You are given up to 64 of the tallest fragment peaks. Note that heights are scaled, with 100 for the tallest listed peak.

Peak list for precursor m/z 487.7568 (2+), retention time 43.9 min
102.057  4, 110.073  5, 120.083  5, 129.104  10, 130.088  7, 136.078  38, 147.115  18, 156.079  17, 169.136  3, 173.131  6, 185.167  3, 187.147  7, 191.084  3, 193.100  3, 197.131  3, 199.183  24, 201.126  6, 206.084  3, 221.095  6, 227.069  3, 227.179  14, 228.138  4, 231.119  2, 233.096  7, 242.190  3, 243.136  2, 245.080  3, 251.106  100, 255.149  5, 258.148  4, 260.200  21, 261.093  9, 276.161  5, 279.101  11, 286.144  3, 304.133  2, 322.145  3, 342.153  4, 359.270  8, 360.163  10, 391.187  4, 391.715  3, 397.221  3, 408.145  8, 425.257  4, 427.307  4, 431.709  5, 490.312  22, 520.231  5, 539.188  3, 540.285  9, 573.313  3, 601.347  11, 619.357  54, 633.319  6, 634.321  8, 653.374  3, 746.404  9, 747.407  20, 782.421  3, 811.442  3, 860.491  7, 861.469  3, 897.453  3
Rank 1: YGTIDGLVH (confidence 95%)
Mods: none | Formula: C44H67N11O14 | Calculated mass: 973.4869 Da | Matched intensity: 17% | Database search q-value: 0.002 | Order not fixed by the main ion series: G6-L7
Peak assignments:
mz,ion
156.079,y1 +H
255.149,y2 +V
425.257,y4 +GL
540.285,y5 +D
653.374,y6 +I
811.442,y8 +GT
221.095,b2 +YG
322.145,b3 +T
397.221,y8-H2O++
304.133,b3-H2O
193.100,a2
110.073,immonium H
136.078,immonium Y

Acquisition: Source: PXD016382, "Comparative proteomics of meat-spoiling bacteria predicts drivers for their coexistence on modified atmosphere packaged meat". Sample details: material: bacterial cells; medium: meat simulation medium; time: exponential growth phase. The proteins were cleaved with trypsin. The instrument was Q Exactive HF-X, and the fragmentation method was HCD.